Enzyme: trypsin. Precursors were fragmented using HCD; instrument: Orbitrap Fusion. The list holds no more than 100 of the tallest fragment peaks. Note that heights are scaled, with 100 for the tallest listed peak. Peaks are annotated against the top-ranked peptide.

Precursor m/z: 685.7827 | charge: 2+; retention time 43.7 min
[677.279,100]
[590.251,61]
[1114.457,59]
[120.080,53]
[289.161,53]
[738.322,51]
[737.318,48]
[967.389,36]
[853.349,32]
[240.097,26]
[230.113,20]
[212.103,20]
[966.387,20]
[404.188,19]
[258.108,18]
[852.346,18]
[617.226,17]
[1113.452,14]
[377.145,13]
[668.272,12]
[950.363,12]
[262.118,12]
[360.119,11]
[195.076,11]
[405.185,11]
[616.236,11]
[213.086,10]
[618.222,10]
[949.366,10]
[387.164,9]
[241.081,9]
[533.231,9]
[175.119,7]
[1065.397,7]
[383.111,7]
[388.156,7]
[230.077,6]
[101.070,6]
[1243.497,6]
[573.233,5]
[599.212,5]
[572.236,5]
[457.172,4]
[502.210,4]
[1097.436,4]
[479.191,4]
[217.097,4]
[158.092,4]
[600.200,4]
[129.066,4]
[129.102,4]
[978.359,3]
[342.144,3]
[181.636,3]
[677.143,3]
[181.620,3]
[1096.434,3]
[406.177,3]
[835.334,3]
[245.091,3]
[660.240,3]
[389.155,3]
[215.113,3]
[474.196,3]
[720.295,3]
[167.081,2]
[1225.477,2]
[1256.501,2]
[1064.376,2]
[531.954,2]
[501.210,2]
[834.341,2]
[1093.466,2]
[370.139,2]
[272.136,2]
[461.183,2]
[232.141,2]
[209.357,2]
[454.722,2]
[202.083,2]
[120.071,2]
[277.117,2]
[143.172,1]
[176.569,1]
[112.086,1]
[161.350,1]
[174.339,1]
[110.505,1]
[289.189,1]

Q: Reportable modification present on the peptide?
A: The answer is no.

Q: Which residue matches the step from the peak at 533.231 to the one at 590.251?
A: They sit 57.020 apart, and that matches glycine (G) (residue mass 57.021).

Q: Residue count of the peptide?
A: 12 residues long.

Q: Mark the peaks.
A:
175.12	y1 +R
232.14	y2 +G
289.16	y3 +G
404.19	y4 +D
533.23	y5 +E
590.25	y6 +G
737.32	y7 +F
852.35	y8 +D
966.39	y9 +N
1113.45	y10 +F
258.11	b2 +QE
158.09	y1-NH3
215.11	y2-NH3
272.14	y3-NH3
572.24	y6-H2O
720.30	y7-NH3
834.34	y8-H2O
1096.43	y10-NH3
1225.48	y11-NH3
240.10	b2-H2O
241.08	b2-NH3
387.16	b3-H2O
501.21	b4-H2O
616.24	b5-H2O
949.37	b8-H2O
101.07	a1
230.11	a2
202.08	int. ND-CO
230.08	int. ND
262.12	int. FN
277.12	int. EF
377.15	int. FND
112.09	imm. R-NH3
120.08	imm. F
1097.44	y10-NH3 isotope

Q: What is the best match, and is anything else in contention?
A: QEFNDFGEDGGR
Posterior probability: 99%